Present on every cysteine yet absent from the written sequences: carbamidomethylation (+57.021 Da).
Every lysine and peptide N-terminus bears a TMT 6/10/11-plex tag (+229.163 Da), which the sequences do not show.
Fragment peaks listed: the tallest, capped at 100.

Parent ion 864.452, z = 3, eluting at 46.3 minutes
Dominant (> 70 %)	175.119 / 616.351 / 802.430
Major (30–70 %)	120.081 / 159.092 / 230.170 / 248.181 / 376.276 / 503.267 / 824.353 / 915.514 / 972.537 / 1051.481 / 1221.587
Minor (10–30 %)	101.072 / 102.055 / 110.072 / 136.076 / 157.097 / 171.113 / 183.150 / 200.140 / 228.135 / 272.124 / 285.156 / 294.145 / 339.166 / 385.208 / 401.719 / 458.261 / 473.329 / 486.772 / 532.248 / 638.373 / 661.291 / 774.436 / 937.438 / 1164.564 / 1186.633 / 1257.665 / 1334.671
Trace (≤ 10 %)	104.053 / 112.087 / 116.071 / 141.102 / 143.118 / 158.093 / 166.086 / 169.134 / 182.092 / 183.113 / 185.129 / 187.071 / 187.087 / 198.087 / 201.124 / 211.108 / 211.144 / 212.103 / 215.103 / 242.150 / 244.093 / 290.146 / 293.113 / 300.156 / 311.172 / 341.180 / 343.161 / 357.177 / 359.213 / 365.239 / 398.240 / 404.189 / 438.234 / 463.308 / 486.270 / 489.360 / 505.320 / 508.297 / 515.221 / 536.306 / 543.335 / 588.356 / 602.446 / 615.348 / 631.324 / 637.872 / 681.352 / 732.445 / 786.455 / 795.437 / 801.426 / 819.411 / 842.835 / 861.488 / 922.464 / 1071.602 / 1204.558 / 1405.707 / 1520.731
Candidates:
#1 GSELWLGVDALGLNIYEQNDR, probability 99%
PTMs: only the fixed ones
Elemental formula: C112[13C]4H180N29[15N]O37
Monoisotopic mass: 2590.3230 Da
Bonds covered: 18 of 20
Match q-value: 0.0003
From protein: Moesin (MSN, P26038)
Protein positions: 213-233
Residues the ladder does not order: G1-E3
Matched peaks:
| m/z | ion |
|---|---|
| 101.072 | immonium Q |
| 102.055 | immonium E |
| 112.087 | immonium R-NH3 |
| 136.076 | immonium Y |
| 143.118 | int(LG-CO) |
| 157.097 | int(GV) |
| 158.093 | y1-NH3+ |
| 159.092 | immonium W |
| 171.113 | int(LG) |
| 175.119 | y1+ |
| 185.129 | int(AL) |
| 187.071 | int(DA) |
| 200.140 | int(LN-CO) |
| 215.103 | int(VD) |
| 228.135 | int(LN) |
| 230.170 | cleaved tag |
| 242.150 | int(ALG) |
| 272.124 | int(GVD) |
| 285.156 | int(GLN) |
| 290.146 | y2+ |
| 293.113 | int(YE) |
| 300.156 | int(DAL) |
| 343.161 | int(GVDA) |
| 357.177 | int(DALG) |
| 385.208 | int(LGVD) |
| 398.240 | int(LGLN) |
| 404.189 | y3+ |
| 503.267 | b3+ |
| 515.221 | y4-NH3+ |
| 532.248 | y4+ |
| 588.356 | a4+ |
| 616.351 | b4+ |
| 661.291 | y5+ |
| 774.436 | a5+ |
| 802.430 | b5+ |
| 824.353 | y6+ |
| 915.514 | b6+ |
| 937.438 | y7+ |
| 972.537 | b7+ |
| 1051.481 | y8+ |
| 1071.602 | b8+ |
| 1164.564 | y9+ |
| 1186.633 | b9+ |
| 1204.558 | y10-NH3+ |
| 1221.587 | y10+ |
| 1257.665 | b10+ |
| 1334.671 | y11+ |
| 1405.707 | y12+ |
| 1520.731 | y13+ |

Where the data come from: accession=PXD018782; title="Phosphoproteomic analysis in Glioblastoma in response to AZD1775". Origin (species): Homo sapiens. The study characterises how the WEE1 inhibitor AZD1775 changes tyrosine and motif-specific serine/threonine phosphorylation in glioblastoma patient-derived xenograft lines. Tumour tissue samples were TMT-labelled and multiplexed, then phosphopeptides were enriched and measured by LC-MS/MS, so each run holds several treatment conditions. The peptides come from proteins digested with trypsin. MS2 fragmentation method: HCD.